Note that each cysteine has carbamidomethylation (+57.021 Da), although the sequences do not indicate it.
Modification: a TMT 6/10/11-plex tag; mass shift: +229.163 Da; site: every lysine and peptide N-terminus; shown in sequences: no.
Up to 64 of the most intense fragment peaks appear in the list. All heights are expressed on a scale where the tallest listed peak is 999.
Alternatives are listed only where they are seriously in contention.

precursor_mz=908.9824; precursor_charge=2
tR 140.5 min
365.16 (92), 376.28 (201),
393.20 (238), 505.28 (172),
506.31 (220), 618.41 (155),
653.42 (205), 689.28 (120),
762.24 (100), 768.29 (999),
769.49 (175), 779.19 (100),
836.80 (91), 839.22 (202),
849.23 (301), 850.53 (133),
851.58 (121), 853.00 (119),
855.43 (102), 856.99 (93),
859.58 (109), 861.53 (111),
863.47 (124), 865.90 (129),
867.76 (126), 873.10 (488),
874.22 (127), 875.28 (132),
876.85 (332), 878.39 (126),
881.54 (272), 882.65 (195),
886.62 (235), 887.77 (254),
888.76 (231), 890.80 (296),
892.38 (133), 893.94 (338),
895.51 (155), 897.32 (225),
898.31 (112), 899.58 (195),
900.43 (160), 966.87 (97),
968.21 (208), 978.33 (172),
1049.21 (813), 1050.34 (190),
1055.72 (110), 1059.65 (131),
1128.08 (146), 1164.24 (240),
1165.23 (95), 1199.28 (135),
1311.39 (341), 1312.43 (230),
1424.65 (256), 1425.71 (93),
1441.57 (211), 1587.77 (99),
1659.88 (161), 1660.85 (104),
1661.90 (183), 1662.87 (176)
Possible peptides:
- YIFDAECALEK - high, 99%
Modifications: only the fixed ones | Monoisotopic mass: 1815.9483 Da | Mass error: +1.1 ppm | Matched intensity: 46% | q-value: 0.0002 | Protein match: DNA polymerase alpha catalytic subunit (POLA1, P09884) | Taxon: Homo sapiens | Observed mass: 1815.950 Da | Order not fixed by the main ion series: none
Matched peaks: 365.16 -> a1, 376.28 -> y1, 393.20 -> b1, 505.28 -> y2, 506.31 -> b2, 618.41 -> y3, 653.42 -> b3, 689.28 -> y4, 768.29 -> b4, 769.49 -> b4 isotope, 839.22 -> b5, 849.23 -> y5, 968.21 -> b6, 978.33 -> y6, 1049.21 -> y7, 1050.34 -> y7 isotope, 1164.24 -> y8, 1165.23 -> y8 isotope, 1199.28 -> b8, 1311.39 -> y9, 1424.65 -> y10, 1425.71 -> y10 isotope, 1441.57 -> b10

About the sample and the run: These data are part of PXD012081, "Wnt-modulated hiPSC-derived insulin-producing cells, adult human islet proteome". Sample species: Homo sapiens. Sample conditions: run type: fraction series; material: hiPSC-derived pancreatic endocrine cells and adult pancreatic islets (mixed in TMT pool); extract: basic pH reversed-phase peptide fraction. The enzyme used for digestion was trypsin. Precursors were fragmented using CID; instrument: Orbitrap Fusion. Low-resolution MS/MS; allow 0.5 m/z on fragment masses.